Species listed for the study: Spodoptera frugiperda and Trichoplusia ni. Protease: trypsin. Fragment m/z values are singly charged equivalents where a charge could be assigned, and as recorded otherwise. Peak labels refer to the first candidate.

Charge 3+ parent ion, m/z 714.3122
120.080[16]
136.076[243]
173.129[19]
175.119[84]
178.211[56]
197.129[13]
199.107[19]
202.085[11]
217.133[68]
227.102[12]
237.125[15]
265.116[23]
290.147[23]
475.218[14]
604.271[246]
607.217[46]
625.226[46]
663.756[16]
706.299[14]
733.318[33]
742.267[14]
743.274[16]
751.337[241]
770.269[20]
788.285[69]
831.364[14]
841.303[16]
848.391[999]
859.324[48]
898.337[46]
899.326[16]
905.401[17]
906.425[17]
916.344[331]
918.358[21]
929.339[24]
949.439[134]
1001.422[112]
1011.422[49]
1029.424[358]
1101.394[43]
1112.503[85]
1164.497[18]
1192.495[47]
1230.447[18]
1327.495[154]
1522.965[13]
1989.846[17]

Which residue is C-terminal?
Arginine (R).

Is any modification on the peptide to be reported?
The answer is no.

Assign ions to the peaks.
175.119: y1, 290.147: y2, 604.271: y5, 751.337: y6, 848.391: y7, 949.439: y8, 475.218: y8++, 1112.503: y9, 625.226: b5, 788.285: b6, 859.324: b7, 916.344: b8, 1029.424: b9, 1192.495: b10, 831.364: y7-NH3, 607.217: b5-H2O, 770.269: b6-H2O, 898.337: b8-H2O, 899.326: b8-NH3, 1011.422: b9-H2O, 1164.497: a10, 199.107: internal TP, 120.080: immonium F, 136.076: immonium Y

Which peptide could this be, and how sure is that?
EENHDYAGLYTPFGQEDR (confidence 99%)